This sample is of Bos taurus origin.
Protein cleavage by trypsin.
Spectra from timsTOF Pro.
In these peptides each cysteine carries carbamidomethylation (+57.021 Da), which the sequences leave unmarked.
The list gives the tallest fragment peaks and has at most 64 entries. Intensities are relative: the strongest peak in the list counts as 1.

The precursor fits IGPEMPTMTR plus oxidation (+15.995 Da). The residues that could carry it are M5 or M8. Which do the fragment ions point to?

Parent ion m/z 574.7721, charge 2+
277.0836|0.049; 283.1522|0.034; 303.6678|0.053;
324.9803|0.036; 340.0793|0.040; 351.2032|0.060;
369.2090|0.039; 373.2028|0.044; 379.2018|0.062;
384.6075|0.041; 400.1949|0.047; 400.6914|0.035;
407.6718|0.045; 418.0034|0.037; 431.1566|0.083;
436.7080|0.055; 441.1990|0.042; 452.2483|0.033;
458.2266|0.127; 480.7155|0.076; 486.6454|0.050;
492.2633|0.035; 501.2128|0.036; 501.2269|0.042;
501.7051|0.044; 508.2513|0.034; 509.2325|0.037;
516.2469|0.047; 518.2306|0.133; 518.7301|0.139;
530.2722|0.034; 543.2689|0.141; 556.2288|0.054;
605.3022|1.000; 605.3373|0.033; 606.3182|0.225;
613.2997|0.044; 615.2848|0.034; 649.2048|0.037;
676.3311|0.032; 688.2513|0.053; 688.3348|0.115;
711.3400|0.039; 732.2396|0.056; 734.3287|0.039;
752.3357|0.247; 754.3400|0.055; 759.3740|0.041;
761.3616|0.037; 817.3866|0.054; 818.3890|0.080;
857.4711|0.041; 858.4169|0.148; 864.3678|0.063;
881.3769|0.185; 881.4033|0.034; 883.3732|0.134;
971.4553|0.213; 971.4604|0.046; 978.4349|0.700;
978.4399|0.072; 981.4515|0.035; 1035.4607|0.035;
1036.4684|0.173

When tested against y4 at 508.2513 and y5 at 605.3022, the placement at M5 holds and the placement at M8 does not. The residue carrying it is M5: IGPEM(ox)PTMTR.

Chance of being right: 0.99
Marked peaks: 379.2018 -> b4-H2O | 431.1566 -> int. GPEM(ox) | 441.1990 -> y7 2+ | 480.7155 -> y8-H2O 2+ | 508.2513 -> y4 | 509.2325 -> y9-H2O 2+ | 518.2306 -> y9 2+ | 518.7301 -> y9 2+ iso1 | 605.3022 -> y5 | 734.3287 -> y6-H2O | 752.3357 -> y6 | 817.3866 -> y7-CH4SO | 864.3678 -> y7-NH3 | 881.3769 -> y7 | 971.4553 -> y9-CH4SO | 978.4399 -> y8 | 1035.4607 -> y9